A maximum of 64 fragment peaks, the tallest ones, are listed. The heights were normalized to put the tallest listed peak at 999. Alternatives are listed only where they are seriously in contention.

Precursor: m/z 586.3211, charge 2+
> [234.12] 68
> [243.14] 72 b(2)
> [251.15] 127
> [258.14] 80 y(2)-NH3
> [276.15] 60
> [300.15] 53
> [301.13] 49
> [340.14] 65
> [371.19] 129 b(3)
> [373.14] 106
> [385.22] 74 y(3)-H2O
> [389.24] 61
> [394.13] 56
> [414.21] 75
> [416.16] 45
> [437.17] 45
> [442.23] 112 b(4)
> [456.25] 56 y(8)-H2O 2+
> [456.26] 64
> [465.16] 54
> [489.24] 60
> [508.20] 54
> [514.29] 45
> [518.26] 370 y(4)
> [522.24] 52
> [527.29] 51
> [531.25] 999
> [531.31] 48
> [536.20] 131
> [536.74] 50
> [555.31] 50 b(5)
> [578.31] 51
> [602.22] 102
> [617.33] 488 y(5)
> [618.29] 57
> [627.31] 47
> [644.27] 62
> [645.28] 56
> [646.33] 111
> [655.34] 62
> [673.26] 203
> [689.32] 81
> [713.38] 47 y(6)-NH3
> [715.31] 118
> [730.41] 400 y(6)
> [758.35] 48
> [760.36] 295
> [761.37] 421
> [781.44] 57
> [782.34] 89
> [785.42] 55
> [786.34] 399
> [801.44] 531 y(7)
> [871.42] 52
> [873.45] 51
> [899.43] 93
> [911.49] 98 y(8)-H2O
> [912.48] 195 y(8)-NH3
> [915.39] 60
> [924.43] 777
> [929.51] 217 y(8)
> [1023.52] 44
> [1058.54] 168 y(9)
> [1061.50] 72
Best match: IEQALVDQQK
Probability correct: 0.99
Close rivals: none
Modified residues: none
Formula: C50H86N14O18
Precursor mass error: +2.7 ppm
Bonds covered: 6 of 9
Residues whose order the peaks leave open: D7-K10
Probably mixed in: VAELAAEDAQR/2 at m/z 586.80, with 300.15: b(3), 489.24: y(4), 618.29: y(5), 689.32: y(6), 760.36: y(7), 873.45: y(8)

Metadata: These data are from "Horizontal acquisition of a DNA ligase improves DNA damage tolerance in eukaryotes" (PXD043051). In terms of species, the sample is from Adineta vaga. Protein cleavage by trypsin. Instrument used: timsTOF Pro.